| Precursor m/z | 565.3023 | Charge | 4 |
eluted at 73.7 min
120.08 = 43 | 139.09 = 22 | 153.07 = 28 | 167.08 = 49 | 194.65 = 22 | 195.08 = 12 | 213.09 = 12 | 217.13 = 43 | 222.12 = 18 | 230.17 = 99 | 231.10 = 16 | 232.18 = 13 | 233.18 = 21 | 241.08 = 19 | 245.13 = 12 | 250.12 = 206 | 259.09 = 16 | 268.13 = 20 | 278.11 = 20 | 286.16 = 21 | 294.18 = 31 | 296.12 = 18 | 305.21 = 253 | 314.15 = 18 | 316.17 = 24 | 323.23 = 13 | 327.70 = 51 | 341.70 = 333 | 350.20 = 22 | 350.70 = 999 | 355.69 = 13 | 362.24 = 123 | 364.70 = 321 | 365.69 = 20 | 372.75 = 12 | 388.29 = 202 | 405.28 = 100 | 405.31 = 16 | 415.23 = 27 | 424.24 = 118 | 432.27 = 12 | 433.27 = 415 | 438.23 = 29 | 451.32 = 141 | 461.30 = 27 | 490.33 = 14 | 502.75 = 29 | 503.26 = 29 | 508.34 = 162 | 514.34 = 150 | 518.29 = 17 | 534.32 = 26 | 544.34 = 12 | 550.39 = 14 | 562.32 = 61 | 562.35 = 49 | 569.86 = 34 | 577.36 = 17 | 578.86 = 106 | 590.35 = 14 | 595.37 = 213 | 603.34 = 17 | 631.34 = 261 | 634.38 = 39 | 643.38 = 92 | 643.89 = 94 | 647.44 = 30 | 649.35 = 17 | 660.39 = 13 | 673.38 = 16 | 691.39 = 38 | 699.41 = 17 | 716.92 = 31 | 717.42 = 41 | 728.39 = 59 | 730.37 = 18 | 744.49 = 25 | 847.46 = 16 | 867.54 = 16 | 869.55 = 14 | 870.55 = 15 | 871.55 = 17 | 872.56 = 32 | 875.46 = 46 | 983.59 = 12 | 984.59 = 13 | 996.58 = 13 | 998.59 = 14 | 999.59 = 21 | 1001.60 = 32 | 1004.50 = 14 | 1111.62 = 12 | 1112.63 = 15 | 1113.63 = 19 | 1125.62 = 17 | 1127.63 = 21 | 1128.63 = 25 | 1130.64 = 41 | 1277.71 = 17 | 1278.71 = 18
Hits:
#1 (tmtpro)-GAES(ph)PFEEK(tmtpro)SGK(tmtpro) [secure, 99%]
Theoretical neutral mass: 2257.1813 Da; Error: -0.5 ppm; Intensity explained: 41%; Bonds covered: 10 of 11; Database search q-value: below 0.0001; Measured neutral mass: 2257.180 Da; Order not fixed by the main ion series: S4-P5
Matched peaks: {"b2": 433.27, "b4-H3PO4": 631.34, "intact tag": 305.21, "y3": 595.37, "y2": 508.34, "y4++": 514.34, "y1": 451.32, "b1": 362.24, "y5++": 578.86, "a2": 405.28, "y6++ isotope": 643.89, "y6++": 643.38, "b3": 562.32, "b5-H3PO4": 728.39, "b6-H3PO4": 875.46, "F immonium": 120.08, "y7++ isotope": 717.42, "y6-H2O++": 634.38, "int EEK(tmtpro)": 691.39, "y5-H2O++": 569.86, "y7++": 716.92, "a3": 534.32, "y3-H2O": 577.36, "int EEK(tmtpro)-H2O": 673.38, "y2-H2O": 490.33, "b7-H3PO4": 1004.50}

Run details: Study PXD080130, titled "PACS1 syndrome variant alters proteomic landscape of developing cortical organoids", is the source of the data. Sample origin: Homo sapiens. Experimental condition: material: cortical organoids. The sample was digested using trypsin. Instrument: Orbitrap Fusion Lumos (fragmentation by HCD).